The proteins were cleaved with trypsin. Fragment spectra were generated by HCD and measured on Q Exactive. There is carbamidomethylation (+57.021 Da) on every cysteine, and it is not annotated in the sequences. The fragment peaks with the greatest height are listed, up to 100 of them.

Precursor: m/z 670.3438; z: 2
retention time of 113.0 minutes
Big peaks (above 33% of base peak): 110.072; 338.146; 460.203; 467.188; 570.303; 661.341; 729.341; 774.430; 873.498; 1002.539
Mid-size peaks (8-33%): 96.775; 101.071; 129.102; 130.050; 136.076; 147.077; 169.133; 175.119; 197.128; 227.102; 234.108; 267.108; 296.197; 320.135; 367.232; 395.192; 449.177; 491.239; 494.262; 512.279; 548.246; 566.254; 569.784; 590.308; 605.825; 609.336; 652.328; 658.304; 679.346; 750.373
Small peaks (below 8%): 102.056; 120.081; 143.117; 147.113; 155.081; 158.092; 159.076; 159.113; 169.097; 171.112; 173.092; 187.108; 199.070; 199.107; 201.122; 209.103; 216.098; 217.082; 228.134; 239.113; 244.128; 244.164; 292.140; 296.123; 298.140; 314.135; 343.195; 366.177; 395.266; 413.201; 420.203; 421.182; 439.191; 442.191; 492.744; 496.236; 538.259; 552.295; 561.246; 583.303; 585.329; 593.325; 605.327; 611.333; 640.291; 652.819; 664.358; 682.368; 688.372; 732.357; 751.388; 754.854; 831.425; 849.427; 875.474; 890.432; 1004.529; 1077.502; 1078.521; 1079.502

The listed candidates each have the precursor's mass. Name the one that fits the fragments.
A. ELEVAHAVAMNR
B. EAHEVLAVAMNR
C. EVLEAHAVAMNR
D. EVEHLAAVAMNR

B

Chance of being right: 0.99
Fragment annotation:
mz,ion
175.119,y1
420.203,y3
491.239,y4
590.308,y5
661.341,y6
774.430,y7
873.498,y8
1002.539,y9
570.303,y10^2
605.825,y11^2
338.146,b3
467.188,b4
566.254,b5
679.346,b6
750.373,b7
158.092,y1-NH3
320.135,b3-H2O
449.177,b4-H2O
548.246,b5-H2O
102.056,a1
173.092,a2
439.191,a4
538.259,a5
143.117,int AV-CO
171.112,int AV
209.103,int AH
239.113,int HE-CO
267.108,int HE
366.177,int HEV
110.072,imm. H